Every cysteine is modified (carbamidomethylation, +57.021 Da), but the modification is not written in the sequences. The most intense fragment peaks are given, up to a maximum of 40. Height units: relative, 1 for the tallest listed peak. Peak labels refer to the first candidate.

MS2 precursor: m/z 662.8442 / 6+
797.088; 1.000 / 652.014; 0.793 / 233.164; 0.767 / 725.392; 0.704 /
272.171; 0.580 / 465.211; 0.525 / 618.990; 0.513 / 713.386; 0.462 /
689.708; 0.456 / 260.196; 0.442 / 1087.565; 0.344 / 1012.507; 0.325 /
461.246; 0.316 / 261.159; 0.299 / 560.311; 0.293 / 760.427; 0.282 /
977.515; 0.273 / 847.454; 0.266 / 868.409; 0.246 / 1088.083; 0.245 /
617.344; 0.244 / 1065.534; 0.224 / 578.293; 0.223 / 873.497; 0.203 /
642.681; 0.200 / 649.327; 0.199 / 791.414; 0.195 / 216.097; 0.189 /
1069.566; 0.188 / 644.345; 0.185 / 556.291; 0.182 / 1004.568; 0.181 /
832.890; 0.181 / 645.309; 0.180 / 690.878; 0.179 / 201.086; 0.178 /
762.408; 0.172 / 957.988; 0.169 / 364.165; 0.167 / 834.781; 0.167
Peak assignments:
  364.17 y3 +GCK
  465.21 y4 +T
  578.29 y5 +L
  649.33 y6 +A
  832.89 y15++
  868.41 y16++ +A
  618.99 b18+++
  977.52 b19++ +V
  652.01 b19+++
  689.71 b20+++ +I
  713.39 b21+++ +A
Interpretation: GVSKPLQPHTAAFHPSQAVIAVAVGSHIMEFDALTGCK
Est. probability: 0.90
Other possibilities: none
Modified residues: only the fixed ones | Mass error: +0.7 ppm | Bond coverage: 10 of 37 | Precursor neutral mass: 3971.022 Da

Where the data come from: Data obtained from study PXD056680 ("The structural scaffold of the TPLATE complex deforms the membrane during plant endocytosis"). Sampled organism(s): Arabidopsis thaliana. The protease here was trypsin.